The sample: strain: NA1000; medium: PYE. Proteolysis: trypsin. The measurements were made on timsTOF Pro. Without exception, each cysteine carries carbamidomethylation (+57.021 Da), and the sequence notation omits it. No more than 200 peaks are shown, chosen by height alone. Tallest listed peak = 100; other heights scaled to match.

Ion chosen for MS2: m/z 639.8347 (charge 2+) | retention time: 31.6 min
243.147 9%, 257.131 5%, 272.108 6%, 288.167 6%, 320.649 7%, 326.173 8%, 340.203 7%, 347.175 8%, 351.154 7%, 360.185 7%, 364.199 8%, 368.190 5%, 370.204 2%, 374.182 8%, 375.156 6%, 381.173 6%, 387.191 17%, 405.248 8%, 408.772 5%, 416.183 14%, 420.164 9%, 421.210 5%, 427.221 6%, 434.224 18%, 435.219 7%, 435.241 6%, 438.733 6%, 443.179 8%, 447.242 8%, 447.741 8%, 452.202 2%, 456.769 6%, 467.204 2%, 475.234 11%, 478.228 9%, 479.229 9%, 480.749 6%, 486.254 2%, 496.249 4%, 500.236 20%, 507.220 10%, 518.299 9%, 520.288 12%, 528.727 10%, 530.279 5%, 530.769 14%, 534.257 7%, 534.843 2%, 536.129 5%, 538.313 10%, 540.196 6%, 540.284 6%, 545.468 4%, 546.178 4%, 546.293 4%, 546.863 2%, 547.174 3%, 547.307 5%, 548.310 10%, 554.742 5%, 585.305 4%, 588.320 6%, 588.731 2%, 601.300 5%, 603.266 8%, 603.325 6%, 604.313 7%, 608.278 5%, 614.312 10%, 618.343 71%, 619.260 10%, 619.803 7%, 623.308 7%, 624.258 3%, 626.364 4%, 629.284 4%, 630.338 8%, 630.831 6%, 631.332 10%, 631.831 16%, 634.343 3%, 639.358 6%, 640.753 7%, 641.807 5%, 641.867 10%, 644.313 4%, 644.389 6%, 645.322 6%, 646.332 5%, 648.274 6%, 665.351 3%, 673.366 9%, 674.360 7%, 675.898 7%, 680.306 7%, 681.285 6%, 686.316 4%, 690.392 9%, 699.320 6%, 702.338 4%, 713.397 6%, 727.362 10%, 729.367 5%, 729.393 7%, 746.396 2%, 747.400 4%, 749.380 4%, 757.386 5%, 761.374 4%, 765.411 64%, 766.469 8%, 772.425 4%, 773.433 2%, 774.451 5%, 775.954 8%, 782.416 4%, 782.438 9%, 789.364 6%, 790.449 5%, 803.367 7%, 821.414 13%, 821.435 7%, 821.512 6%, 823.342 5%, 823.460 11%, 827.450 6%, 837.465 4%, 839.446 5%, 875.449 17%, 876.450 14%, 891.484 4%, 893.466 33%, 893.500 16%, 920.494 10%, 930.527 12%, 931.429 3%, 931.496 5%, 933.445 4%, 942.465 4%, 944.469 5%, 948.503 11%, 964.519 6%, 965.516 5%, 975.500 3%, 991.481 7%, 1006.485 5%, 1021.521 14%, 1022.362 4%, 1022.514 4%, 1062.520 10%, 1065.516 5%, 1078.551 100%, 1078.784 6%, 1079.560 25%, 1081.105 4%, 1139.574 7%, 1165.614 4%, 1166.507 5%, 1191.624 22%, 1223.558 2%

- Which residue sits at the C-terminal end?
  K, that is, lysine.

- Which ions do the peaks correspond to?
  368.190 [b5-H2O], 434.224 [y4], 438.733 [y8-NH3^2+], 447.242 [y8^2+], 447.741 [y8^2+ M+1], 496.249 [b6-H2O], 530.279 [y5-NH3], 530.769 [y11-H2O^2+], 547.307 [y5], 618.343 [y6], 630.831 [parent-H2O^2+], 631.332 [parent-NH3^2+], 644.313 [b7-NH3], 747.400 [y7-H2O], 765.411 [y7], 827.450 [b9-H2O], 875.449 [y8-H2O], 876.450 [y8-H2O M+1], 893.466 [y8], 942.465 [b10-H2O], 964.519 [y9], 965.516 [y9 M+1], 1021.521 [y10], 1078.551 [y11], 1079.560 [y11 M+1], 1191.624 [y12]

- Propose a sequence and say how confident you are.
  SLGGAQFALDTAK
P(correct): 0.99

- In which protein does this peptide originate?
  Acyl-CoA dehydrogenase, short-chain specific (CCNA_01412, A0A0H3C6G8), residues 250 to 262.